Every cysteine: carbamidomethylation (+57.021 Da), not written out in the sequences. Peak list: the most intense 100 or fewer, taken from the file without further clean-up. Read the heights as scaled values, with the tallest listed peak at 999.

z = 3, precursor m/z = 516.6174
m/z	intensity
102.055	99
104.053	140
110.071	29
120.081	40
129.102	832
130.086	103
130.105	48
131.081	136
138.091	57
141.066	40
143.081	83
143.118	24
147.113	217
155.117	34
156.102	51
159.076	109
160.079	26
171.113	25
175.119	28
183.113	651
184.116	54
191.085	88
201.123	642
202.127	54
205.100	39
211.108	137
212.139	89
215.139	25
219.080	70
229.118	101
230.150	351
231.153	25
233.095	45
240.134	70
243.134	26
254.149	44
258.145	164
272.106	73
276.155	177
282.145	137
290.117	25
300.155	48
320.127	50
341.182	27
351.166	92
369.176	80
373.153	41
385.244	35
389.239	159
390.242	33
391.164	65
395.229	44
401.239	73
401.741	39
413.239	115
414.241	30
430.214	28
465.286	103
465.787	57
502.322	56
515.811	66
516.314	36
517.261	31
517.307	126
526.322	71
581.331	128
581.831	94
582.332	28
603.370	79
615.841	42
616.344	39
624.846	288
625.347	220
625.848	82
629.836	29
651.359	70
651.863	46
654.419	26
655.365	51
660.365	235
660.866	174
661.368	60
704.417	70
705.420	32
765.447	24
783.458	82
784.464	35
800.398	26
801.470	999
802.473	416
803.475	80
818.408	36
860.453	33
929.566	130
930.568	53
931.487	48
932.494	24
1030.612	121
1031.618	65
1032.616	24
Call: Q(deam)VASMTKPTTIIEK - confident
Formula: C67H118N16O23S
Monoisotopic mass: 1546.8276 Da
Precursor error: +1.8 ppm
Explained intensity: 82%
Bonds covered: 12 of 13
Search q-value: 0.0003
Protein match: Fatty acid-binding protein, heart (FABP3, P05413)
Residues: 32-45
Fragment assignments: 147.113 (y1), 276.155 (y2), 389.239 (y3), 502.322 (y4), 603.370 (y5), 704.417 (y6), 801.470 (y7), 401.239 (y7(2+)), 929.566 (y8), 465.286 (y8(2+)), 1030.612 (y9), 581.331 (y10(2+)), 624.846 (y11(2+)), 660.365 (y12(2+)), 229.118 (b2), 300.155 (b3), 129.102 (y1-18), 130.086 (y1-17), 258.145 (y2-18), 783.458 (y7-18), 615.841 (y11-18(2+)), 651.359 (y12-18(2+)), 211.108 (b2-18), 282.145 (b3-18), 369.176 (b4-18), 102.055 (a1), 201.123 (a2), 131.081 (internal-AS-28), 141.066 (internal-AS-18), 143.118 (internal-VA-28), 159.076 (internal-AS), 171.113 (internal-VA), 191.085 (internal-SM-28), 205.100 (internal-MT-28), 212.139 (internal-TK-18), 215.139 (internal-TI), 219.080 (internal-SM), 230.150 (internal-TK), 233.095 (internal-MT), 243.134 (internal-IE), 272.106 (internal-ASM-18), 290.117 (internal-ASM), 320.127 (internal-SMT), 391.164 (internal-ASMT), 413.239 (internal-PTTI), 526.322 (internal-PTTII), 655.365 (internal-PTTIIE), 104.053 (imm M), 130.105 (y1-18 13C), 160.079 (internal-AS 13C), 202.127 (a2 13C), 231.153 (internal-TK 13C), 390.242 (y3 13C), 401.741 (y7(2+) 13C), 414.241 (internal-PTTI 13C), 465.787 (y8(2+) 13C), 581.831 (y10(2+) 13C), 582.332 (y10(2+) 13C2), 616.344 (y11-18(2+) 13C), 625.347 (y11(2+) 13C), 625.848 (y11(2+) 13C2), 651.863 (y12-18(2+) 13C), 660.866 (y12(2+) 13C), 661.368 (y12(2+) 13C2), 705.420 (y6 13C), 784.464 (y7-18 13C), 802.473 (y7 13C), 803.475 (y7 13C2), 930.568 (y8 13C), 1031.618 (y9 13C), 1032.616 (y9 13C2)

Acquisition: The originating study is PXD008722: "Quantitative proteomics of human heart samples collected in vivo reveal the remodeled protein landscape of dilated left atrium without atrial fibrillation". The origin of the sample is Homo sapiens. Deep label-free proteomics of cardiac biopsies taken during mitral valve surgery from patients with mitral valve regurgitation and dilated left atrium but no atrial fibrillation, comparing right atrium, left atrium and left ventricle. These runs cover only right atrial biopsies from three individuals, each pre-fractionated into 12 high-pH fractions. The sample: material: right atrium biopsy; clinical group: mitral valve regurgitation; fraction: 7. Digestion enzyme: trypsin. Fragment spectra were generated by HCD and measured on Q Exactive.